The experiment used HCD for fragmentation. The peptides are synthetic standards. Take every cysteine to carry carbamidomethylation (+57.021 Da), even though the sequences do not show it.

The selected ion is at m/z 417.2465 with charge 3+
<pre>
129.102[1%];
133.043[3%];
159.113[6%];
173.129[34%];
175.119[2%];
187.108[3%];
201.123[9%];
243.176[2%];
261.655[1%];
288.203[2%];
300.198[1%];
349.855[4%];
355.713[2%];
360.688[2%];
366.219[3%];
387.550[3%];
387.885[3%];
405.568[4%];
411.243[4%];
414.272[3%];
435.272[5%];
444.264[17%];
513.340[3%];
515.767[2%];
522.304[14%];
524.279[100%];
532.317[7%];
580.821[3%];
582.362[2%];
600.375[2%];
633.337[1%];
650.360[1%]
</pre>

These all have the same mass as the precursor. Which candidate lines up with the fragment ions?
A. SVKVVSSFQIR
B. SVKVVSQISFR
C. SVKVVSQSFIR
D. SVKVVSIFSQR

SVKVVSQSFIR, listed as C. The b and y ion matches total 8 for A, 9 for B, 11 for C and 7 for D.

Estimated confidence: 99%
Assignments: 159.113 a2; 175.119 y1; 187.108 b2; 261.655 y4(2+); 288.203 y2; 355.713 b7-H2O(2+); 360.688 y6-NH3(2+); 411.243 prec-H2O(3+); 414.272 b4; 435.272 y3; 513.340 b5; 522.304 y4; 532.317 y9(2+); 582.362 b6-H2O; 600.375 b6; 633.337 y5-NH3; 650.360 y5